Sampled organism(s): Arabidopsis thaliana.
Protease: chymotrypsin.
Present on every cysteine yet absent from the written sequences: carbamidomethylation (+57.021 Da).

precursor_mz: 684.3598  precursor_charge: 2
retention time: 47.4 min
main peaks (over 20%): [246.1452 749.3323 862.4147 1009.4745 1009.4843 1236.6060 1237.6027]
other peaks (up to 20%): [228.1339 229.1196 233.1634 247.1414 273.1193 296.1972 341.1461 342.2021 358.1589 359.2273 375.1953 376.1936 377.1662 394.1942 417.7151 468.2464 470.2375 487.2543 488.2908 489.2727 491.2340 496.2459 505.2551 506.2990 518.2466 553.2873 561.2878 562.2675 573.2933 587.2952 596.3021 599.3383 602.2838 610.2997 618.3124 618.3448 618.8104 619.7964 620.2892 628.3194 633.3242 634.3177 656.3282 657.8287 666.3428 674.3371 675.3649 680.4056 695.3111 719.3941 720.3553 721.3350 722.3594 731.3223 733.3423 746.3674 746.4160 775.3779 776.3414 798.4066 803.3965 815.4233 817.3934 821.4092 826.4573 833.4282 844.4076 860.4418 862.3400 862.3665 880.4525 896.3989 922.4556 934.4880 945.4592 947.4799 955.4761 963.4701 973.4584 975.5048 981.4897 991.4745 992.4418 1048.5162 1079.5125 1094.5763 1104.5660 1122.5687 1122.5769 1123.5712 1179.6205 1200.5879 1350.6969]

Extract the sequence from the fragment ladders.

The precursor sits at m/z 684.3598 with charge 2+, so the neutral mass is 1366.705 Da.

From a start of water plus a proton (19.018), the y ions read from the C-terminal end:
y2 246.1452: +227.1274 = a gap that fits A + R, or L/I + N, or Q + V (order open)
y3 359.2273: +113.0821 = L/I
y4 506.2990: +147.0717 = F
y? 1179.6205: +673.3215 = an open gap
How far from the last y ion to MH+? 188.09 = a gap that fits S + T (order open)

Reading the b ions from the N-terminus, with a proton (1.007) as the start:
b? 377.1662: +376.1589 = an open gap
b? 505.2551: +128.0889 = K
b? 620.2892: +115.0341 = D
b? 749.3323: +129.0431 = E
b? 862.4147: +113.0824 = L/I
b? 1009.4843: +147.0696 = F
b? 1122.5687: +113.0844 = L/I
b? 1236.6060: +114.0373 = N
End of the b ladder to MH+ - H2O: 113.10 = L/I

Between the cleavages of b 377.1662 and y 1179.6205, by the precursor mass: 188.07 = a gap that fits G + M, or S + T (order open)

These singly charged ions give only part of the sequence: [188.09 Da][188.07 Da]KDELFLNL. L = Leu or Ile.

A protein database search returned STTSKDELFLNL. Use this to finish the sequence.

188.09 Da is ST, whose residues add up to 188.080.
188.07 Da is TS, whose residues add up to 188.080.
The whole peptide comes to 1366.698 Da, against 1366.705 measured.

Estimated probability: 0.99
Interpreted peaks:
- 228.1339: y2-H2O
- 229.1196: y2-NH3
- 246.1452: y2
- 342.2021: y3-NH3
- 358.1589: internal DEL
- 359.2273: y3
- 377.1662: b4
- 487.2543: b5-H2O
- 488.2908: y4-H2O
- 489.2727: y4-NH3
- 496.2459: b9-H2O(2+)
- 505.2551: b5
- 506.2990: y4
- 602.2838: b6-H2O
- 610.2997: b11-NH3(2+)
- 618.8104: b11(2+)
- 620.2892: b6
- 721.3350: a7
- 731.3223: b7-H2O
- 749.3323: b7
- 844.4076: b8-H2O
- 862.4147: b8
- 981.4897: a9
- 991.4745: b9-H2O
- 1009.4843: b9
- 1094.5763: a10
- 1104.5660: b10-H2O
- 1122.5687: b10
- 1179.6205: y10
- 1236.6060: b11
- 1237.6027: b11 13C